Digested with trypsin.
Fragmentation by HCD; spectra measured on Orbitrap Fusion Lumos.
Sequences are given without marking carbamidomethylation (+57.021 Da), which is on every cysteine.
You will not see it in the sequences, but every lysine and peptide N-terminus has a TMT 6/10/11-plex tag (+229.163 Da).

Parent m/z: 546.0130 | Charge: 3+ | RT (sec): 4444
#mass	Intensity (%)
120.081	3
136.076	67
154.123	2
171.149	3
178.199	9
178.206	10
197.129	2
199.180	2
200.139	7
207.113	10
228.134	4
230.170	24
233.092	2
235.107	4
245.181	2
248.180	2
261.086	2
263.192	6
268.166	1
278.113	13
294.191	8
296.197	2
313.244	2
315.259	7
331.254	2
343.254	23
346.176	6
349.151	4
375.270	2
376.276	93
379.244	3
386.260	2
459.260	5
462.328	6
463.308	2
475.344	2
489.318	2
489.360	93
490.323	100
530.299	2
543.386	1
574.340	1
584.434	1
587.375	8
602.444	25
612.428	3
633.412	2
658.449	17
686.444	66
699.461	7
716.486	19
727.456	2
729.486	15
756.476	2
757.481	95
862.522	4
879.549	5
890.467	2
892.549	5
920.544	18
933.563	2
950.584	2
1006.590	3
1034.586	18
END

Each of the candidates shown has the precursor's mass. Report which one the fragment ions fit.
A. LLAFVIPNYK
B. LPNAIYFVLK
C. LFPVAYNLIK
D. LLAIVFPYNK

Best fit: C
b and y ions with a match: 2 for A, 4 for B, 14 for C and 3 for D.

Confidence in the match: 99%
Peak assignments:
* 120.081 = F immonium
* 136.076 = Y immonium
* 197.129 = internal PV
* 200.139 = internal NL-CO
* 207.113 = internal AY-CO
* 228.134 = internal NL
* 230.170 = whole tag
* 235.107 = internal AY
* 245.181 = y2++
* 268.166 = internal PVA
* 278.113 = internal YN
* 315.259 = a1
* 343.254 = b1
* 349.151 = internal AYN
* 376.276 = y1
* 462.328 = a2
* 489.360 = y2
* 490.323 = b2
* 584.434 = y3-H2O
* 587.375 = b3
* 602.444 = y3
* 658.449 = a4
* 686.444 = b4
* 699.461 = y4-NH3
* 716.486 = y4
* 729.486 = a5
* 757.481 = b5
* 862.522 = y5-NH3
* 879.549 = y5
* 892.549 = a6
* 920.544 = b6
* 933.563 = y6-NH3
* 950.584 = y6
* 1006.590 = a7
* 1034.586 = b7